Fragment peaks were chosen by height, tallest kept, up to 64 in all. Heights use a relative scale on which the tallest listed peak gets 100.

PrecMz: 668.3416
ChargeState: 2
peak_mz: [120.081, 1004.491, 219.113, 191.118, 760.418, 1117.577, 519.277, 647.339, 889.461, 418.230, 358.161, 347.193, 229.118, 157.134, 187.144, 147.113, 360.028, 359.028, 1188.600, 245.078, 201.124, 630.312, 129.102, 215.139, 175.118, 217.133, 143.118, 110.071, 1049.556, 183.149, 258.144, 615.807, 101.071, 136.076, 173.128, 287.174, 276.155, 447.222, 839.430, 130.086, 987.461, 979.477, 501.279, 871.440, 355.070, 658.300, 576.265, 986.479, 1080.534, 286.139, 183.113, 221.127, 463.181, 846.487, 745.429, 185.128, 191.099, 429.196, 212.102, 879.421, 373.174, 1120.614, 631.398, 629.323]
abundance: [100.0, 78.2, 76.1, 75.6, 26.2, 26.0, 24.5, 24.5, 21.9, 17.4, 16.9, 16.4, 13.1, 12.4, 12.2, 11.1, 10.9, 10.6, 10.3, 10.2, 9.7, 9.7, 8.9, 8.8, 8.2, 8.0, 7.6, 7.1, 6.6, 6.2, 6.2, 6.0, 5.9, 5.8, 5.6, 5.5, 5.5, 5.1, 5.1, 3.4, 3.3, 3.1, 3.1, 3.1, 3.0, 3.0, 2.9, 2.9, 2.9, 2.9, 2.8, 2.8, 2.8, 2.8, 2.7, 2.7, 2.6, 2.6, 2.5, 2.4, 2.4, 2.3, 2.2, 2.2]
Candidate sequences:
  FAIDELQTAAEK	99%
Modified residues: none | Chemical formula: C59H94N14O21 | Calculated monoisotopic mass: 1334.6718 Da | Error: -2.4 ppm | Backbone bonds with an ion: 11 of 11 | Neutral mass: 1334.669 Da | Cleavage: one end was not made by the enzyme | Order not shown by the fragments: none
Identified fragments:
- 147.113: y1
- 276.155: y2
- 347.193: y3
- 418.230: y4
- 519.277: y5
- 647.339: y6
- 760.418: y7
- 889.461: y8
- 1004.491: y9
- 1117.577: y10
- 1188.600: y11
- 219.113: b2
- 447.222: b4
- 576.265: b5
- 129.102: y1-H2O
- 130.086: y1-NH3
- 258.144: y2-H2O
- 629.323: y6-H2O
- 630.312: y6-NH3
- 986.479: y9-H2O
- 987.461: y9-NH3
- 191.118: a2
- 157.134: AI-CO internal
- 185.128: AI internal
- 201.124: ID-CO internal
- 229.118: ID internal
- 245.078: DE internal
- 358.161: IDE internal
- 373.174: TAAE internal
- 429.196: AIDE internal
- 101.071: imm(Q)
- 120.081: imm(F)

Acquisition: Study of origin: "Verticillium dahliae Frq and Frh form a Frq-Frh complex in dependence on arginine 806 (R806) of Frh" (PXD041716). organism=Verticillium dahliae JR2. Conditions of this sample: strain: JR2; material: mycelium; medium: simulated xylem medium; time: 2 days; extract: GFP pull-down eluate. The digesting enzyme was trypsin. Instrument used: Q Exactive HF. Multiply charged fragments may be listed at their singly charged m/z, since the data were charge-deconvoluted.